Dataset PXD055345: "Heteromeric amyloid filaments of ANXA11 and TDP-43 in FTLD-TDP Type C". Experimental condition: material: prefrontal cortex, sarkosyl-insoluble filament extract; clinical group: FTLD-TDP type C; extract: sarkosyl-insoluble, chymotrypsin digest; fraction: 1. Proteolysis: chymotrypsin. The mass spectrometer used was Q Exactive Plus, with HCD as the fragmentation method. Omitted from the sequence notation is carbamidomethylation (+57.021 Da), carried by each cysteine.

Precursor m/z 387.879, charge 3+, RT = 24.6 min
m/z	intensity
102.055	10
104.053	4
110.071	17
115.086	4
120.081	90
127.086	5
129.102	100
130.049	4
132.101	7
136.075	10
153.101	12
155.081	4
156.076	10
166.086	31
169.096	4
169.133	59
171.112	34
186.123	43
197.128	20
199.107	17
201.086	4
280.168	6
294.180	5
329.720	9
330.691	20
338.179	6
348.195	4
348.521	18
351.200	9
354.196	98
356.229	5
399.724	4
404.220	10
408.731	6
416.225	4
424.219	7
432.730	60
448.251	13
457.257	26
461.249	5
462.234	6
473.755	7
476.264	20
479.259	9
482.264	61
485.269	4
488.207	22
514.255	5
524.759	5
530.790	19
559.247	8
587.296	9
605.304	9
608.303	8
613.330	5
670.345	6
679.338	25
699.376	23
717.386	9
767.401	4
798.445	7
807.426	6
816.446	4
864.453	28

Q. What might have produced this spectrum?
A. TPVGKAEQGKF (0.99)

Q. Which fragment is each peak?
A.
| m/z | ion |
|---|---|
| 102.055 | E immonium |
| 120.081 | F immonium |
| 166.086 | y1 |
| 171.112 | a2 |
| 199.107 | b2 |
| 280.168 | b3-H2O |
| 294.180 | y2 |
| 351.200 | y3 |
| 354.196 | y10^3 |
| 356.229 | internal VGKA |
| 404.220 | y7^2 |
| 424.219 | y8-NH3^2 |
| 432.730 | y8^2 |
| 461.249 | y4-H2O |
| 462.234 | y4-NH3 |
| 473.755 | y9-NH3^2 |
| 479.259 | y4 |
| 482.264 | y9^2 |
| 530.790 | y10^2 |
| 608.303 | y5 |
| 679.338 | y6 |
| 807.426 | y7 |
| 864.453 | y8 |